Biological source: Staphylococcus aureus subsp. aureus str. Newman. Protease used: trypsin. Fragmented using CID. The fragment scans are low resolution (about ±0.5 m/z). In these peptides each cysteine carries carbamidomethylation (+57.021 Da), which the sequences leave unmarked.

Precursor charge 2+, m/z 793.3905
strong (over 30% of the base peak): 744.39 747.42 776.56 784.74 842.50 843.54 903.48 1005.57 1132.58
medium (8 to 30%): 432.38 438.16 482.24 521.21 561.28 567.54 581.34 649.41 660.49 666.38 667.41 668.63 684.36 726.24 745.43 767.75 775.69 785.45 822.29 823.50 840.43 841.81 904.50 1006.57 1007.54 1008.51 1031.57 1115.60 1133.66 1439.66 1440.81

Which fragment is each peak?
y6	745.43
y7 +P	842.50
y8 +Y	1005.57
y9 +K	1133.66
y9++	567.54
y11++ +SD	668.63
b5	581.34
b6 +Y	744.39
b12	1439.66
y9-H2O	1115.60
precursor-H2O++	784.74
y7 M+1	843.54
y8 M+1	1006.57

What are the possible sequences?
#1 SYSDKYPENEIIK (near certain, 99%)

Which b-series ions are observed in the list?
b5, b6 and b12.

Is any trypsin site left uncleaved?
1 in total, after K5.